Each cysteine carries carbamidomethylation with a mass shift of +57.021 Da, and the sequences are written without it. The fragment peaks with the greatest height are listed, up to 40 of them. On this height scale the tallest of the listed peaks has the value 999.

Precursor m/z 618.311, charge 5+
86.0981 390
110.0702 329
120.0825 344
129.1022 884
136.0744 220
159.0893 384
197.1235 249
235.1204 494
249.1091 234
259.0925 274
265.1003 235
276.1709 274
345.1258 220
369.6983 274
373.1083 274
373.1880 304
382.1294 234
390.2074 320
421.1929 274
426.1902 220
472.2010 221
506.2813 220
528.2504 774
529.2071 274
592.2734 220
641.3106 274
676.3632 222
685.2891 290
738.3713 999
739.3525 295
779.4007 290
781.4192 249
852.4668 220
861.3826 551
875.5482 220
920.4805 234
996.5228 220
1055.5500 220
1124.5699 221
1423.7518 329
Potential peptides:
#1 FKPDCVNVEEVLPHWLSWLPLHEDK (probable, 90%)
Theoretical neutral mass: 3086.5324 Da
Bond coverage: 6 of 24
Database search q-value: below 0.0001
Species: Homo sapiens
Order not shown by the fragments: F1-K2, P3-N7, V8-H14, W15-L16, S17-L19, P20-L21, H22-K25
Fragment annotation: 738.3713 (y(6)), 129.1022 (y(1)-H2O), 528.2504 (y(4)), 861.3826 (b(7)), 86.0981 (imm. L/I), 159.0893 (imm. W), 120.0825 (imm. F), 110.0702 (imm. H), 1423.7518 (y(11)), 276.1709 (b(2)), 369.6983 (y(6)++), 472.2010 (int(NVEE)), 1124.5699 (y(9)), 592.2734 (int(PLHED)), 1055.5500 (y(17)-H2O++)

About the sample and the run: The material is from Homo sapiens. Proteins were cut into peptides with trypsin. The instrument used was TripleTOF 5600.